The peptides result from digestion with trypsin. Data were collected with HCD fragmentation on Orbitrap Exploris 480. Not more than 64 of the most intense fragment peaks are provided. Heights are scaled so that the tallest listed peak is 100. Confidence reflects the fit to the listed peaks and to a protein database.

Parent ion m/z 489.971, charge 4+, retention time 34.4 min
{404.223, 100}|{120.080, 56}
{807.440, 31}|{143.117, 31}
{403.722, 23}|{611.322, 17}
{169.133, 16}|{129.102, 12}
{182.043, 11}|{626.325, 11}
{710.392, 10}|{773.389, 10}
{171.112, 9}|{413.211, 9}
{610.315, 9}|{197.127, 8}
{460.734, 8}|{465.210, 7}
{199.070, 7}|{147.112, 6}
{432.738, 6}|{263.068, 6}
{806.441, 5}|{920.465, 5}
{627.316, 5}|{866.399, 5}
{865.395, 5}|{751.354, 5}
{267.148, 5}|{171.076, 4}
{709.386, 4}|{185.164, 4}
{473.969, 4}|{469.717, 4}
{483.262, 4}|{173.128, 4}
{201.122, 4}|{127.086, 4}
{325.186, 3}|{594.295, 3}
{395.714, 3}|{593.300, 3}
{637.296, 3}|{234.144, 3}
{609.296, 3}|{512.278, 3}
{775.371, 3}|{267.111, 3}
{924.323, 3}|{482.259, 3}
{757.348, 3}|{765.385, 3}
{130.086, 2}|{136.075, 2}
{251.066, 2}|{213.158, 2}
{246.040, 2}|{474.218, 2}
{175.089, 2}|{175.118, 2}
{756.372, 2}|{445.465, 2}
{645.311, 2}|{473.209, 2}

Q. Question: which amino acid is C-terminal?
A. Lysine, symbol K.

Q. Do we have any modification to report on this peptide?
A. Modified: yes (oxidation on M2).

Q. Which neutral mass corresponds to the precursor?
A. Mass (neutral) 1955.855 Da, computed as (m/z − 1.00728) × 4.

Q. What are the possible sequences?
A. {"DM[Oxidation]ESDKDSLFFNVHEK": "99%"}

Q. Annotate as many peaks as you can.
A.
- 120.080: Imm-F
- 129.102: y1-H2O+
- 130.086: y1-NH3+
- 147.112: y1+
- 199.070: b2-CH4SO+
- 263.068: b2+
- 413.211: y3+
- 460.734: y7++
- 473.969: parent-CH4SO++++
- 474.218: parent-CH4SO++++ 13C
- 512.278: y4+
- 609.296: y5-NH3+
- 626.325: y5+
- 756.372: y6-NH3+
- 773.389: y6+
- 920.465: y7+
- 924.323: b8+

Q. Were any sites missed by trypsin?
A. Yes, 1: after K6.

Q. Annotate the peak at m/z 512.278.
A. The peak at m/z 512.278 is the ion y4+, which here means the last 4 residues (VHEK), charge 1+.

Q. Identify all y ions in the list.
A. y1, y3, y4, y5, y6 and y7.

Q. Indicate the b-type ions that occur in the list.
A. b2 and b8.